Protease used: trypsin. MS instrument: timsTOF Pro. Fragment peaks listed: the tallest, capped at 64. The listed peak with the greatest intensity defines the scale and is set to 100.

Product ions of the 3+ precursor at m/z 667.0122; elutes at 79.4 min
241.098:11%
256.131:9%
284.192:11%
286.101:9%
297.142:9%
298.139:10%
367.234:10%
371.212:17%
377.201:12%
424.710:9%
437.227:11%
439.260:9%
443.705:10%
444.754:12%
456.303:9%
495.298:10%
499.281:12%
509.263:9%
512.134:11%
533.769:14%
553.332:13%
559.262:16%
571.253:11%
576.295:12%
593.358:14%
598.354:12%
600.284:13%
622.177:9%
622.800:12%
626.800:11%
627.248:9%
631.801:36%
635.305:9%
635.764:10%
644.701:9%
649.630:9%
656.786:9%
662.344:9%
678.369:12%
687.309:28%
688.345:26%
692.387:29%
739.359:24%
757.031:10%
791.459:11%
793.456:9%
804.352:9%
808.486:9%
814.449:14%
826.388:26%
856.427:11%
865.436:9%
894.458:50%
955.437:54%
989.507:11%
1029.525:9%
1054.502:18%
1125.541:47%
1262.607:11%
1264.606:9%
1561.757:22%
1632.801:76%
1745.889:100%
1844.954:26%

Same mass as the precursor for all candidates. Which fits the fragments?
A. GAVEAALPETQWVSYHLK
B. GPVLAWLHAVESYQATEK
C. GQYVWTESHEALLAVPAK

B
A count of matched b and y ions gives 0 for A, 15 for B and 0 for C.

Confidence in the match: 0.99
Fragment annotation: 1745.89 y15; 1632.80 y14; 955.44 y8; 1125.54 y10; 631.80 y11(2+); 688.35 y12(2+); 826.39 y7; 1844.95 y16; 739.36 y6; 1561.76 y13; 1054.50 y9; 576.30 y5; 622.80 y11-H2O(2+); 377.20 y3; 1262.61 y11; 437.23 WLH internal; 367.23 b4